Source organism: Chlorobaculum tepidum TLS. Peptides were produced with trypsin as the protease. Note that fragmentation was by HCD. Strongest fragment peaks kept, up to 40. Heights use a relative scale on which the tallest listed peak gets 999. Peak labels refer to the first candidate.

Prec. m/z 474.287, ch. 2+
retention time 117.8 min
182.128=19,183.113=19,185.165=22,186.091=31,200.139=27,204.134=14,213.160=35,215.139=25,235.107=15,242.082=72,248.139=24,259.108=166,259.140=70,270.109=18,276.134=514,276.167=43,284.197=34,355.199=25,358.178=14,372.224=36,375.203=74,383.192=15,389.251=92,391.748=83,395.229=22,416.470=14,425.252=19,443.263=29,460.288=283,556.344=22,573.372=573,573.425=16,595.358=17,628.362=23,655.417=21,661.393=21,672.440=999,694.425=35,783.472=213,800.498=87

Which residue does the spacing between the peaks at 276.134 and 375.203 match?
Delta = 99.069; match: valine (V) (residue mass 99.068).

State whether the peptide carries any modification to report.
No, none to report.

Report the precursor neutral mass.
946.559 Da [(m/z − 1.00728) × 2].

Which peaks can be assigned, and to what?
185.165	int(VL-CO)
213.160	int(VL)
215.139	int(LT)
248.139	a2
259.108	b2-NH3
259.140	y2-NH3
276.134	b2
276.167	y2
284.197	int(VLA)
358.178	b3-NH3
372.224	y3-NH3
375.203	b3
389.251	y3
391.748	y7-H2O++
443.263	y4-NH3
460.288	y4
556.344	y5-NH3
573.372	y5
655.417	y6-NH3
672.440	y6
783.472	y7-NH3
800.498	y7

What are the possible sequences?
FQVLALTR (99%)

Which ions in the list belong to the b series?
b2 and b3.